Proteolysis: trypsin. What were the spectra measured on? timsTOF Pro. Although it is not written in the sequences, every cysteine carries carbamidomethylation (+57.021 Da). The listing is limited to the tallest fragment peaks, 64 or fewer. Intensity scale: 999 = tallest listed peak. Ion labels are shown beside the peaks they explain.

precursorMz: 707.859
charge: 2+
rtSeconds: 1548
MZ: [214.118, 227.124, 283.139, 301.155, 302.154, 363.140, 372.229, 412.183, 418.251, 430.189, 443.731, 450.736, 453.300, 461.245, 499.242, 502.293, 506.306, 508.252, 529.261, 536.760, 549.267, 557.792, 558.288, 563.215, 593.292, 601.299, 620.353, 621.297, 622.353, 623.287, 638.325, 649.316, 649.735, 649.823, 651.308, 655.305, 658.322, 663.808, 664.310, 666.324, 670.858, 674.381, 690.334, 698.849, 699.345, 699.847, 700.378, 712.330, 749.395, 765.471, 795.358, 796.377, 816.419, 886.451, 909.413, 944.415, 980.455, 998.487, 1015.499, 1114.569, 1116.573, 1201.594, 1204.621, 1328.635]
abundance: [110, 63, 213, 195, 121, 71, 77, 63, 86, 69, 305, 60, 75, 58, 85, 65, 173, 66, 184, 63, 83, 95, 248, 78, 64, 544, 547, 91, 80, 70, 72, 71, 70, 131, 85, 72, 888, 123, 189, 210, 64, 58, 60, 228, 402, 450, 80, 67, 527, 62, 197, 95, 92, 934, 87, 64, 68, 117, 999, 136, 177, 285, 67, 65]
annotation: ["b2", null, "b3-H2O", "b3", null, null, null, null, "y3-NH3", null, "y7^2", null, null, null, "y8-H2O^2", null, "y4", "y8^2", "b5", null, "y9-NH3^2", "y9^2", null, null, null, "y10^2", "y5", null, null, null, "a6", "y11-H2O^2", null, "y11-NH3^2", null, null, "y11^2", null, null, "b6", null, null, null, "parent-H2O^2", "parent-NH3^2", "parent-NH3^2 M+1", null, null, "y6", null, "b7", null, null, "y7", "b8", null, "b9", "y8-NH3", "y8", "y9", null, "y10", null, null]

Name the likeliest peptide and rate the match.
  VNSVEHENAFLR, probability 0.99